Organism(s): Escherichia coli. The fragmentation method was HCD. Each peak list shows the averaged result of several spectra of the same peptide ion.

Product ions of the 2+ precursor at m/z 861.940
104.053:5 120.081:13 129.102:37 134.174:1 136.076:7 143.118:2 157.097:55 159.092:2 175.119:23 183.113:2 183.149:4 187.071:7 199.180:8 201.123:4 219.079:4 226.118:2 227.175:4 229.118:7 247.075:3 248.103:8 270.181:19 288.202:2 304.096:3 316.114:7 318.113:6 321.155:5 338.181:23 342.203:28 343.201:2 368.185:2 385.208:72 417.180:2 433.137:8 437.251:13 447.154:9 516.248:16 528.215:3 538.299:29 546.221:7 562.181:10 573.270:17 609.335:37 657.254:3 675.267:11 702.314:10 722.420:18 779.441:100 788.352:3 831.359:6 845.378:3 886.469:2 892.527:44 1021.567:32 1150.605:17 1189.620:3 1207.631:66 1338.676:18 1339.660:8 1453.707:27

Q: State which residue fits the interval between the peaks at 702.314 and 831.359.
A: A gap of 129.045 fits glutamate (E), residue mass 129.043.

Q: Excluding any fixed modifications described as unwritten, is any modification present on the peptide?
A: Yes, specifically carbamylation on the N-terminus.

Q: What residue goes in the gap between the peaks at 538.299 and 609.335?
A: The step is 71.036; alanine (A) has residue mass 71.037 and matches it.

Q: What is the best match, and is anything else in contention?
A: [+43.0058]-LIDMGEEIGLATVYR
Probability: 99%

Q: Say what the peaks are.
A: 104.053 -> imm. M | 129.102 -> a1 | 136.076 -> imm. Y | 157.097 -> b1 | 175.119 -> y1 | 183.113 -> int(TV-H2O) | 187.071 -> int(GE) | 201.123 -> int(TV) | 219.079 -> int(DM-CO) | 229.118 -> int(ID) | 247.075 -> int(DM) | 270.181 -> b2 | 304.096 -> int(DMG) | 316.114 -> int(GEE) | 318.113 -> int(MGE) | 321.155 -> y2-NH3 | 338.181 -> y2 | 343.201 -> int(GLAT) | 385.208 -> b3 | 417.180 -> int(IDMG) | 433.137 -> int(DMGE) | 437.251 -> y3 | 447.154 -> int(MGEE) | 516.248 -> b4 | 538.299 -> y4 | 573.270 -> b5 | 609.335 -> y5 | 702.314 -> b6 | 722.420 -> y6 | 779.441 -> y7 | 831.359 -> b7 | 892.527 -> y8 | 1021.567 -> y9 | 1150.605 -> y10 | 1189.620 -> y11-H2O | 1207.631 -> y11 | 1338.676 -> y12 | 1339.660 -> y12 13C | 1453.707 -> y13